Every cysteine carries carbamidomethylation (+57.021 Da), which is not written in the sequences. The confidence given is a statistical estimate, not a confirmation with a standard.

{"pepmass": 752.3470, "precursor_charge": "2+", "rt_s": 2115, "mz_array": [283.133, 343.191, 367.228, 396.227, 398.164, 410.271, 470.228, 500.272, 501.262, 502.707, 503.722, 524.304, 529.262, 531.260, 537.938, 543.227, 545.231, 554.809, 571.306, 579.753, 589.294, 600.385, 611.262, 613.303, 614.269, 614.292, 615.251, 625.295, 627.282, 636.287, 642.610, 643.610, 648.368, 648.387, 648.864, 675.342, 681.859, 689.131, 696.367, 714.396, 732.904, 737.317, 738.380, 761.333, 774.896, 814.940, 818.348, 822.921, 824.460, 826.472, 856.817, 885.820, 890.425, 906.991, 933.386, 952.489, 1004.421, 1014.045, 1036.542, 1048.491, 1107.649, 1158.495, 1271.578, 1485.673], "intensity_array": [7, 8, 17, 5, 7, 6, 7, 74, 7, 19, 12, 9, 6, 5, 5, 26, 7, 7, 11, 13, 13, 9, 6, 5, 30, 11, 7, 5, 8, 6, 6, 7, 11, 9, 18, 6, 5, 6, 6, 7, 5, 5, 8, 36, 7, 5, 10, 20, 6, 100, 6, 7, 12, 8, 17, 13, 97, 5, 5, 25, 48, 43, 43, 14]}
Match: HGQGYAFGDAPGLVD (0.99)
Modified residues: none
Molecular formula: C67H94N18O22
Matched intensity: 45%
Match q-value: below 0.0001
Protein match: Maleylpyruvate isomerase (CCNA_03683, A0A0H3CFM6)
Position in protein: 149-163
Species: Caulobacter vibrioides
Measured neutral mass: 1502.679 Da
Specificity: one end was not made by the enzyme
Order not fixed by the main ion series: H1-Y5, P11-G12, V14-D15
What each peak is: 500.272 -> y5, 502.707 -> b10^2, 543.227 -> b5, 571.306 -> y6, 579.753 -> b12^2, 614.269 -> b6, 627.282 -> b13-H2O^2, 636.287 -> b13^2, 761.333 -> b7, 818.348 -> b8, 890.425 -> y9, 933.386 -> b9, 1004.421 -> b10, 1158.495 -> b12, 1271.578 -> b13

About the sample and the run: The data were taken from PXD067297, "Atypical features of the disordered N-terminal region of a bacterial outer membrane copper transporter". The sample was taken from Caulobacter vibrioides NA1000. Periplasmic/OM extraction with Zwittergent, FASP digestion with trypsin or trypsin/Glu-C, nanoElute C18 column, timsTOF Pro PASEF, Mascot search. Experimental condition: strain: NA1000; medium: PYE. Digestion enzyme: trypsin. Instrument = timsTOF Pro.